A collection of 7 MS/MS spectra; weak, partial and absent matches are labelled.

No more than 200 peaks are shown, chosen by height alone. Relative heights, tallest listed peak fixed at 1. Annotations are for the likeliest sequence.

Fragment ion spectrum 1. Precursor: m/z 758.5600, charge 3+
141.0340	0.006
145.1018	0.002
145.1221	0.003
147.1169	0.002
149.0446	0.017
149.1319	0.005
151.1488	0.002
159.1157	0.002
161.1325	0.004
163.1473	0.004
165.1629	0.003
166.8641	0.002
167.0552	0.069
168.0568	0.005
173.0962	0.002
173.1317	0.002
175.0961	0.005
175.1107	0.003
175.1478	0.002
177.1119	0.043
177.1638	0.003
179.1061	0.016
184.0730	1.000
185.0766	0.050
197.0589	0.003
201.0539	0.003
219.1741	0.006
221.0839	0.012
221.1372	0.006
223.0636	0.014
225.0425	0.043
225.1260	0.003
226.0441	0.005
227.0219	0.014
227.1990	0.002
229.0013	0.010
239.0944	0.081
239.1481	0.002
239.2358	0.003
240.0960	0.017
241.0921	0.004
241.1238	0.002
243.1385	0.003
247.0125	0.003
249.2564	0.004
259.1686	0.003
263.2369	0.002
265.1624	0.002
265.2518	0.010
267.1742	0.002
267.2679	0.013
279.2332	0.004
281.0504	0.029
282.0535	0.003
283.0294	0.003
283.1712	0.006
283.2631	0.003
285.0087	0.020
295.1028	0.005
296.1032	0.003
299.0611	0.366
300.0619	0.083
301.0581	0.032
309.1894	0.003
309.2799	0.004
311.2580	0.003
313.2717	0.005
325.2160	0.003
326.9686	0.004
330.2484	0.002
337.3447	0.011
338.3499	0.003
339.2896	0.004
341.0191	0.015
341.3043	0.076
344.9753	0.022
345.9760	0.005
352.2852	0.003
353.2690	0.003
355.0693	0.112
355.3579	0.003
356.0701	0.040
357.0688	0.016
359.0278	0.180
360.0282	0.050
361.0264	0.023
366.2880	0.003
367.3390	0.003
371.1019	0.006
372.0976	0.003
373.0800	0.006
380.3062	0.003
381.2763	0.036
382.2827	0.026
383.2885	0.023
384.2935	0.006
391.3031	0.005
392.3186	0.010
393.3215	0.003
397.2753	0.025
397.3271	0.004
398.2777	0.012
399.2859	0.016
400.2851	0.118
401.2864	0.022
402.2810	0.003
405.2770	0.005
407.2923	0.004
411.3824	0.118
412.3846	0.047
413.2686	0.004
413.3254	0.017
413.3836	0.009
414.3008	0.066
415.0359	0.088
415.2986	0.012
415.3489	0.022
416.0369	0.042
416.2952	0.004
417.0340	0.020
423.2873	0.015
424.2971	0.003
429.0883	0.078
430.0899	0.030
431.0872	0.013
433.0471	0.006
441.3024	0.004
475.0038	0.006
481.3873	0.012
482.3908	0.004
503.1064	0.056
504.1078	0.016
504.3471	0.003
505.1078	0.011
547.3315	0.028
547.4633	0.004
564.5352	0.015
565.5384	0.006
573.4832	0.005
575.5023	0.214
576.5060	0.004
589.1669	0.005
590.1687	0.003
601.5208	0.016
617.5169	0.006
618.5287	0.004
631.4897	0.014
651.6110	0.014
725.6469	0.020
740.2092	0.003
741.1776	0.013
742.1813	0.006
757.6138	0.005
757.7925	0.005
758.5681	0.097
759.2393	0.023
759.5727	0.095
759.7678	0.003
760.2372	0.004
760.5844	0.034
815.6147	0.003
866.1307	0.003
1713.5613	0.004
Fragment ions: no assignments
Leading candidate: not identified

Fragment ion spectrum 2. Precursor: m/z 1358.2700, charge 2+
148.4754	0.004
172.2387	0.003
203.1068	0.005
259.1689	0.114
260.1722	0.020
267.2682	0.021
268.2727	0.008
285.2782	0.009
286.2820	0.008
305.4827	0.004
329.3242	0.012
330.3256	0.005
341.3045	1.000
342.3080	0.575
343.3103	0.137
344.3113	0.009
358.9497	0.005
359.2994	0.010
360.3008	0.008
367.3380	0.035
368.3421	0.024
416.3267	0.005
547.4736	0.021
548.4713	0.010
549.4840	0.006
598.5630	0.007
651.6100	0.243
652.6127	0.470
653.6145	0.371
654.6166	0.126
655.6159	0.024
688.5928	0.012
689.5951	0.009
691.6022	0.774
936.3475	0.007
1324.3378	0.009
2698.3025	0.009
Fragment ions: no assignments
Leading candidate: not identified

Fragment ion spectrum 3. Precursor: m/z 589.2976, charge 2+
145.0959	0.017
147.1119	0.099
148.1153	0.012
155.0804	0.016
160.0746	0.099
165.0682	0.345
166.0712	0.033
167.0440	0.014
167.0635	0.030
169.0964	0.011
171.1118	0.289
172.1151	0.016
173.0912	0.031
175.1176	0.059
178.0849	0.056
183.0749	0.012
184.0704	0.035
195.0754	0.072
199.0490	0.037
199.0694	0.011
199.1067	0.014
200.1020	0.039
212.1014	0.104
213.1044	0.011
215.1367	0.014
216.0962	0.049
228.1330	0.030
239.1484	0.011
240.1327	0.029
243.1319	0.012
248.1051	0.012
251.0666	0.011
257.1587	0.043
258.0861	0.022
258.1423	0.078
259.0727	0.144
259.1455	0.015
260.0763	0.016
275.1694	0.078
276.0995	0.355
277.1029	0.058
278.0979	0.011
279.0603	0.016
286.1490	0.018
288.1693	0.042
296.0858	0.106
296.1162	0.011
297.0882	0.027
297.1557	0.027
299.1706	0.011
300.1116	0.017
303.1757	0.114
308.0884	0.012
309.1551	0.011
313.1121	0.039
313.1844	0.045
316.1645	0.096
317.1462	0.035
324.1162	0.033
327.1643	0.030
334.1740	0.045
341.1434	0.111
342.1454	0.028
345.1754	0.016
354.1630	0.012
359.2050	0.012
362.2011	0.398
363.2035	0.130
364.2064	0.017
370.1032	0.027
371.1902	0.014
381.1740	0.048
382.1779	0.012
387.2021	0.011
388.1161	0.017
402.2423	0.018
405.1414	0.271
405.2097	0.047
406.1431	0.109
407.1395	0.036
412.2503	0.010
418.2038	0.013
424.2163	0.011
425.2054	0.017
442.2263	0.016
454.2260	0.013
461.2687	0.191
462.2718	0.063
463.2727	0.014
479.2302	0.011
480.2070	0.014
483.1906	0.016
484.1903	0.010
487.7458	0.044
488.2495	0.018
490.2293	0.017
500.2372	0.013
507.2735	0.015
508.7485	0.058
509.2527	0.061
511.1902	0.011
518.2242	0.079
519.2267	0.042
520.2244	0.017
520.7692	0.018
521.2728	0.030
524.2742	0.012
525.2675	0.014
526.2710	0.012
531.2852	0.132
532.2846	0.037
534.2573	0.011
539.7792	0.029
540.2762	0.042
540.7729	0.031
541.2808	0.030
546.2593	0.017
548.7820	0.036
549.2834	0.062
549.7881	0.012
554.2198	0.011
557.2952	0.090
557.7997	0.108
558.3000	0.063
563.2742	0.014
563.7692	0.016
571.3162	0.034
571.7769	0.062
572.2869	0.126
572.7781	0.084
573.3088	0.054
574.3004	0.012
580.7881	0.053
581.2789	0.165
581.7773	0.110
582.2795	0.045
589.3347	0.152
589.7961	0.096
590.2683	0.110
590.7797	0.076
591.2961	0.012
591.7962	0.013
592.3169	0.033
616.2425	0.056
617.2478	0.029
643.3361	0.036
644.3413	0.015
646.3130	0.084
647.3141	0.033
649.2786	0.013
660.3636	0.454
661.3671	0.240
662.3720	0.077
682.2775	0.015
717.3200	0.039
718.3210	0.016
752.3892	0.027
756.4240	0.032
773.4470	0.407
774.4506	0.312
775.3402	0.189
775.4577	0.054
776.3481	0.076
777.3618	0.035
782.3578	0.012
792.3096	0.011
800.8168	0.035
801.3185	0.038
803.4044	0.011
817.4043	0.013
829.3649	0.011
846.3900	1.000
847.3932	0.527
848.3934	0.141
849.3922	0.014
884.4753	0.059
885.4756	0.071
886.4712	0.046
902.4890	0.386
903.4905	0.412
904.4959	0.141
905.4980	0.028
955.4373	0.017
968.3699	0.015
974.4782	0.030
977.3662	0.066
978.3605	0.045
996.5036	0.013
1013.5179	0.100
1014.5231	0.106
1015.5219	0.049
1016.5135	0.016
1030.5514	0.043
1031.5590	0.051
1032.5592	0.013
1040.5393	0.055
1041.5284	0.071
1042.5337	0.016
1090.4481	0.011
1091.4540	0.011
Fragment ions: no assignments
Leading candidate: unknown

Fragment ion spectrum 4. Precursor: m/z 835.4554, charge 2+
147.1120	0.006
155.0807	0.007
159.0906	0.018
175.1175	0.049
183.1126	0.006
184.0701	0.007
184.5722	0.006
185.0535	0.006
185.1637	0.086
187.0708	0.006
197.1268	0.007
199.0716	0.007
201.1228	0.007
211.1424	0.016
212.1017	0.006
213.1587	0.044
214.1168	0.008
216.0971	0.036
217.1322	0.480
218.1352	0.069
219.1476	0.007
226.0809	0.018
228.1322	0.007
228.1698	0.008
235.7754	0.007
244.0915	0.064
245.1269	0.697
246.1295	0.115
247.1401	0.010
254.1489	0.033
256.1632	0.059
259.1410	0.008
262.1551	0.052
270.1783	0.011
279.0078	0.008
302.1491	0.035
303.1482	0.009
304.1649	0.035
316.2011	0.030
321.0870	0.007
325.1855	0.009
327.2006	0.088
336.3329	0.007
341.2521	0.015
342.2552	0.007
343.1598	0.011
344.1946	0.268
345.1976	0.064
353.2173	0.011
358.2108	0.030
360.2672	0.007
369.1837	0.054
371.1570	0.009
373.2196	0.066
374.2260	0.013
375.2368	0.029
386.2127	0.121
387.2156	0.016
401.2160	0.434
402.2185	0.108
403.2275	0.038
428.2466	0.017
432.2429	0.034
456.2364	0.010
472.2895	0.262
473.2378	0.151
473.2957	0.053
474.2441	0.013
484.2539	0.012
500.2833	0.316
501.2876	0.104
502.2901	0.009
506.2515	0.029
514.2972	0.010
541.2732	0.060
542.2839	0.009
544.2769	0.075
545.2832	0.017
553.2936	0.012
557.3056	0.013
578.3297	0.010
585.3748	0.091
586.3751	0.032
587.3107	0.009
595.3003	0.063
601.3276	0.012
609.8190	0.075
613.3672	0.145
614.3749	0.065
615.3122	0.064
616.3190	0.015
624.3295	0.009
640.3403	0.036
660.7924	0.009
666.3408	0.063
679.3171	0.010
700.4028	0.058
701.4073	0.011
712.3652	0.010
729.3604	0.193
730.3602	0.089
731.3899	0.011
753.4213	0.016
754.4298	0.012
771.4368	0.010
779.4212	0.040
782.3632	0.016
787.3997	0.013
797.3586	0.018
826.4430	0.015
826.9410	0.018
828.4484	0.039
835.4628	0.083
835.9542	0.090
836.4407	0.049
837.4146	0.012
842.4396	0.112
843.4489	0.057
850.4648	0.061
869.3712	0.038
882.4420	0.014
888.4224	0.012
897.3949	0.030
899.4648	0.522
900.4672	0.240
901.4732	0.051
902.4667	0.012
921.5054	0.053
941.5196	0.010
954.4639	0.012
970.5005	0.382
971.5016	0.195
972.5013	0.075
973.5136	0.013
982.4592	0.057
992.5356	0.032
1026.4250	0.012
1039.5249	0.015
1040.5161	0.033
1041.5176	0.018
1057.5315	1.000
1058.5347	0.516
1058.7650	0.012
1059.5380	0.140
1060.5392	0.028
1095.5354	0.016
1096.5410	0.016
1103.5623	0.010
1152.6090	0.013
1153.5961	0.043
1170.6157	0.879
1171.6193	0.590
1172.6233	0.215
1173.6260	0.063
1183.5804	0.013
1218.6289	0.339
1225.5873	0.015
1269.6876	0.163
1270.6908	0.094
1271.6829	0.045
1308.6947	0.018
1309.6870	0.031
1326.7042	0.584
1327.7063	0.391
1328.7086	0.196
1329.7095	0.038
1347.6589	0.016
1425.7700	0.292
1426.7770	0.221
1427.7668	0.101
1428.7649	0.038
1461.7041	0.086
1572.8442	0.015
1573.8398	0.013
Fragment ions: no assignments
Leading candidate: none found

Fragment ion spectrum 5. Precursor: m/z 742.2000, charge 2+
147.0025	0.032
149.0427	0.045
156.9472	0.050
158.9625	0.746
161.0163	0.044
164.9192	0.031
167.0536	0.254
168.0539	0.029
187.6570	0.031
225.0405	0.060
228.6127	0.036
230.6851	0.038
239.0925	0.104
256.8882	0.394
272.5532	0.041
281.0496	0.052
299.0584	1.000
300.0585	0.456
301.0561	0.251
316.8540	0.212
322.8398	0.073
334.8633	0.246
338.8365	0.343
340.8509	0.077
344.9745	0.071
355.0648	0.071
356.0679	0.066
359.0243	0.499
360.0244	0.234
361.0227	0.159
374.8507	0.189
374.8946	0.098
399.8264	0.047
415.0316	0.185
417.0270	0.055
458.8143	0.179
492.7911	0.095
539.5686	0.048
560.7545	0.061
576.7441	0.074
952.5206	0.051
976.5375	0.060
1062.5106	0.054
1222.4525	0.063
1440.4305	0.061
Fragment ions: no assignments
Leading candidate: no peptide assigned

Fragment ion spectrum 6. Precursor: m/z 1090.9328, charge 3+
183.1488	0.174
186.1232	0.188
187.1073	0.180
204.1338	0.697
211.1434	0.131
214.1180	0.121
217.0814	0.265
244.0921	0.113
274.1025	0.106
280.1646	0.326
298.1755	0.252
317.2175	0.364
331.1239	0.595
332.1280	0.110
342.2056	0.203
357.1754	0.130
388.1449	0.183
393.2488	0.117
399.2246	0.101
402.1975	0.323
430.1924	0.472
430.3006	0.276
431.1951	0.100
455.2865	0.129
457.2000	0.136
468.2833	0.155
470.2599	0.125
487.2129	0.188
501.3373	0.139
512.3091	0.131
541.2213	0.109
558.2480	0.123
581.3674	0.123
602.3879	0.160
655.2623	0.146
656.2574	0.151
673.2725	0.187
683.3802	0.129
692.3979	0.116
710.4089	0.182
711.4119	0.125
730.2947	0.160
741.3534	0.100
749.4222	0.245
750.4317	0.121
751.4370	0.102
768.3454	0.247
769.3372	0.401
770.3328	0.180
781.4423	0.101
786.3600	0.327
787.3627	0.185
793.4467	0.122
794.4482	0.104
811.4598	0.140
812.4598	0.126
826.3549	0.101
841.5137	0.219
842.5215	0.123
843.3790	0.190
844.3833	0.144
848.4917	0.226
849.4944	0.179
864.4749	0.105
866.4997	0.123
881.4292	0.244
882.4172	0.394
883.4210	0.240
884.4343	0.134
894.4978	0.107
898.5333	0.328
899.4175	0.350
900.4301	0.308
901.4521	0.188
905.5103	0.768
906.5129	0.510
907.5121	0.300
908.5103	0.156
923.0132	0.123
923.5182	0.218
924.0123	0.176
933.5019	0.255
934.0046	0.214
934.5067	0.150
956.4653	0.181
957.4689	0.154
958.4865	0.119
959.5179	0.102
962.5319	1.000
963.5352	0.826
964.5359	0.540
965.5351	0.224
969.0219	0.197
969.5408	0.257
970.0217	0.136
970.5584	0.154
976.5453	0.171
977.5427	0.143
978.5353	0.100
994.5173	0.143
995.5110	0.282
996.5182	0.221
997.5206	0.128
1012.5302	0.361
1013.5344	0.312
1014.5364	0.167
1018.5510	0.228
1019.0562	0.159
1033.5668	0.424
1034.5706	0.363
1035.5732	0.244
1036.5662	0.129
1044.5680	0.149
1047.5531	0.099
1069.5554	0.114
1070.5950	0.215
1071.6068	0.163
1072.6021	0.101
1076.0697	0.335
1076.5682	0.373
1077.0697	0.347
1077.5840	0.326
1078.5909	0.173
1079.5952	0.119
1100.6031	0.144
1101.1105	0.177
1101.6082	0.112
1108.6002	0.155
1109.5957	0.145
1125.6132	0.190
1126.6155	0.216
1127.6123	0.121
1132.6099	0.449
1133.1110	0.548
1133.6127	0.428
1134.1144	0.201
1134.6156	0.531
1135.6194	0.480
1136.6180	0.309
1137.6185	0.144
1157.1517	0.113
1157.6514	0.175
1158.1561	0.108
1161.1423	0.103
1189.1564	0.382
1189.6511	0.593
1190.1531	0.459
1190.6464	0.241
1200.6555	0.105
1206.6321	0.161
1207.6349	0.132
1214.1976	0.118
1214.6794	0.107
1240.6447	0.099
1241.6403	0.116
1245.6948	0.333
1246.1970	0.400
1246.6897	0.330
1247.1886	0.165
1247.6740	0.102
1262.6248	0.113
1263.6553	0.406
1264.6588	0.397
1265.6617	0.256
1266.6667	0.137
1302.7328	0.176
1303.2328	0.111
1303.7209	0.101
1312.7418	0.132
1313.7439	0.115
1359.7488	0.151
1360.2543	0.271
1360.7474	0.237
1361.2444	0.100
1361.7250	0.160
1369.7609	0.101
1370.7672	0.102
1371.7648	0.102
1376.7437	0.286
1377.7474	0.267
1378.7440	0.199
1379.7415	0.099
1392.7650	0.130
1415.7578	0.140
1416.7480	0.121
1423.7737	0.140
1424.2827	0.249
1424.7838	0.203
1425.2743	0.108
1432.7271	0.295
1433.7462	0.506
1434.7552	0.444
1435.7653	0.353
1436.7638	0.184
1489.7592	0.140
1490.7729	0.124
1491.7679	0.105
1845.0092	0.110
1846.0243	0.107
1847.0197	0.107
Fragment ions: no assignments
Leading candidate: no peptide assigned

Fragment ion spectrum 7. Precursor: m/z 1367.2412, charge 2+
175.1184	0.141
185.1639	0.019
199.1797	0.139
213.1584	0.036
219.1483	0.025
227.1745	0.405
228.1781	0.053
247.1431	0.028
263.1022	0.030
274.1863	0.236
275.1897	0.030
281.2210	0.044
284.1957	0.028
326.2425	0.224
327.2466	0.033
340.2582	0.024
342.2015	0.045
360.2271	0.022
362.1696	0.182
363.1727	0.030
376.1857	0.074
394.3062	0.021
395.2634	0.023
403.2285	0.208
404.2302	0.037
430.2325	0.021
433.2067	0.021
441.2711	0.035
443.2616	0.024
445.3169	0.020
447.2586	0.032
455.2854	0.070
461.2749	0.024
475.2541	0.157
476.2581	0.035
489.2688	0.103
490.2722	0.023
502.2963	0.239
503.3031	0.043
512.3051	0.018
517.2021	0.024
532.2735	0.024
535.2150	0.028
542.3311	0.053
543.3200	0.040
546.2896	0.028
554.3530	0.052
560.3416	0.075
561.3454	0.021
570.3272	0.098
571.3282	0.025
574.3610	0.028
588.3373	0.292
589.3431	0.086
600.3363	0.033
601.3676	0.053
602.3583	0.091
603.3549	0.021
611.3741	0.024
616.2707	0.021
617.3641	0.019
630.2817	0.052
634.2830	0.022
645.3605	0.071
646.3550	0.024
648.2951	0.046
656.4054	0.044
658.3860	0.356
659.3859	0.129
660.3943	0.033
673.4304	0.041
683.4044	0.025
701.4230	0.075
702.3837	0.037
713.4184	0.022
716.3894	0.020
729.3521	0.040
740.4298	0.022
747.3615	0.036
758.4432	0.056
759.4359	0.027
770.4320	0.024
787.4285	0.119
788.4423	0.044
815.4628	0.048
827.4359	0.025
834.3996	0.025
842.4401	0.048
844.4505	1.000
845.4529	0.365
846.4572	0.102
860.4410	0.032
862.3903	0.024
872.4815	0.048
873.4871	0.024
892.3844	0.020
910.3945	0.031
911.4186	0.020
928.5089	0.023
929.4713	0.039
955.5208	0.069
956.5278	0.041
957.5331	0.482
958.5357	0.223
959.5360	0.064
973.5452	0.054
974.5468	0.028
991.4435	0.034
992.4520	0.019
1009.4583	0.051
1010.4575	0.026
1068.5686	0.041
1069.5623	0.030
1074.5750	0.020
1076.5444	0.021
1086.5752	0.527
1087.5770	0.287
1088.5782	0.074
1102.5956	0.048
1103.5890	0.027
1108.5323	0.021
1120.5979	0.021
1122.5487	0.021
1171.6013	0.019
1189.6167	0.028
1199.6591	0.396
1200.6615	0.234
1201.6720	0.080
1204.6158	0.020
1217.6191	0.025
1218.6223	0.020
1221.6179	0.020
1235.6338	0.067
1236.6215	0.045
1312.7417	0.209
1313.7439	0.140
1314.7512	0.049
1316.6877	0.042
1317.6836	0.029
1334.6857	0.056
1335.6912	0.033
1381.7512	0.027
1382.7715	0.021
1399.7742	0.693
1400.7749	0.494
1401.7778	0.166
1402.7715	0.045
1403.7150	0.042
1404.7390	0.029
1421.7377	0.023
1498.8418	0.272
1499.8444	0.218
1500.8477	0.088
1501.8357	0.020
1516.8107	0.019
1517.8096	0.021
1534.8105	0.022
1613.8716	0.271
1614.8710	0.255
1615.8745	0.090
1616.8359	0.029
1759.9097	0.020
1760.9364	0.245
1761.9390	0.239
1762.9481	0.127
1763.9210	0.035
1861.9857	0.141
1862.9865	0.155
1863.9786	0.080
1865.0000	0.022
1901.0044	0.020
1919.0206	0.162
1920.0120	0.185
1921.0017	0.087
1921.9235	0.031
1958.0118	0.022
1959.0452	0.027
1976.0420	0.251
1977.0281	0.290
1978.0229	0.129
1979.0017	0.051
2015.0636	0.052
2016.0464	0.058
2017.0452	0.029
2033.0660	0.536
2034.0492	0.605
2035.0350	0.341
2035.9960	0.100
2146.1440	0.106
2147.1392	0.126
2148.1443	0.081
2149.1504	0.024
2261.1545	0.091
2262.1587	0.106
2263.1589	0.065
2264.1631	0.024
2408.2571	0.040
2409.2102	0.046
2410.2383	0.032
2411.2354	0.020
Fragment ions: no assignments
Leading candidate: no reliable match

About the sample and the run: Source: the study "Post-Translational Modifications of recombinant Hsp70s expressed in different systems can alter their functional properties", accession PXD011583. The study examines post-translational modifications (phosphorylation, ubiquitination, acetylation) of recombinant Hsp70 proteins produced in different expression systems, and whether these modifications alter their functional properties. Purified proteins were separated by SDS-PAGE and gel sections were analysed by LC-MS/MS with an inclusion list of predicted modified peptides. Instrument for these spectra: Q Exactive.